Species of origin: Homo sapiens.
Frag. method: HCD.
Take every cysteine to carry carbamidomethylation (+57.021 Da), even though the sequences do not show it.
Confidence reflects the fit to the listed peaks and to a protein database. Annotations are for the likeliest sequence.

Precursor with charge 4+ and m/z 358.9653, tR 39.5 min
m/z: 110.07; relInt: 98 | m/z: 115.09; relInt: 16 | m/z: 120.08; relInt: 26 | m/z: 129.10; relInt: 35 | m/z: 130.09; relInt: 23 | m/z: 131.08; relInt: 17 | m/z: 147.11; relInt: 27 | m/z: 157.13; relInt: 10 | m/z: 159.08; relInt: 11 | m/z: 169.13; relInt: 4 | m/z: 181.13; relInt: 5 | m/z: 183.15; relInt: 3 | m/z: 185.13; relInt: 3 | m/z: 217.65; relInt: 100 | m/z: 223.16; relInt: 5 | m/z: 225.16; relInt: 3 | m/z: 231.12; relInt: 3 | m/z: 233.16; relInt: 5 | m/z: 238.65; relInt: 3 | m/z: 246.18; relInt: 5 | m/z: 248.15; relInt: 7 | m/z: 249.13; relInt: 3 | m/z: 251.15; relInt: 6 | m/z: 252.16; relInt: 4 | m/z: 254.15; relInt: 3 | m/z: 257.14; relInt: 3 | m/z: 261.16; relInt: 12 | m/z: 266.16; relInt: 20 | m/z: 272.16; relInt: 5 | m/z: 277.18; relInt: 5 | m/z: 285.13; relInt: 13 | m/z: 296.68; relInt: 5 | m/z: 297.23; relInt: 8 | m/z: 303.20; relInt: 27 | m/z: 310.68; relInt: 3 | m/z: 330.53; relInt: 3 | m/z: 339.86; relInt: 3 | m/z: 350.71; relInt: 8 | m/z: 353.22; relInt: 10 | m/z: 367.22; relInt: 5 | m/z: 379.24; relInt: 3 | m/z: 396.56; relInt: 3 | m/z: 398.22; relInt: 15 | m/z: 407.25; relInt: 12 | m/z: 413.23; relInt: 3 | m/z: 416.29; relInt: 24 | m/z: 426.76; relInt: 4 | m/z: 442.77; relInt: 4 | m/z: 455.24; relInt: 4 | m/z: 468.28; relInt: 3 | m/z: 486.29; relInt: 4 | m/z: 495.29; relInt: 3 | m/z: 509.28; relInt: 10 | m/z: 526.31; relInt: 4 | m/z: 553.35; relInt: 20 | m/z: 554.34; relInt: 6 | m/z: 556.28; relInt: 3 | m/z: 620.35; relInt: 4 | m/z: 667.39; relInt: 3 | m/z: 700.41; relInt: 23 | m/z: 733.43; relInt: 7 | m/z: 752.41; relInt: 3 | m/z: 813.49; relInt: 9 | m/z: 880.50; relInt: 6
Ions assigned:
y1	147.11
y2	246.18
y3	303.20
y4	416.29
y5	553.35
y5++	277.18
y6	700.41
y6++	350.71
y7	813.49
y7++	407.25
y8++	442.77
y9++	486.29
b2	266.16
b6	620.35
b6++	310.68
b7	733.43
b7++	367.22
b8	880.50
b9++	509.28
b9+++	339.86
b11+++	396.56
y1-H2O	129.10
y1-NH3	130.09
b2-H2O	248.15
b2-NH3	249.13
internal SA-CO	131.08
internal AL-CO	157.13
internal SA	159.08
internal AL	185.13
internal HI-CO	223.16
internal HI	251.15
internal SAL-H2O	254.15
internal FH-CO	257.14
internal SAL	272.16
internal FH	285.13
internal LFH	398.22
internal FHIG	455.24
internal PVSAL	468.28
imm H	110.07
imm F	120.08
Call: HKPVSALFHIGVK (0.99)
Molecular formula: C68H109N19O15
Theoretical neutral mass: 1431.8351 Da
Error: -2.1 ppm
Protein: Inositol polyphosphate 5-phosphatase OCRL (OCRL, Q01968)
Location: 524-536
Observed mass: 1431.832 Da
Order taken from the database: H1-K2, P3-V4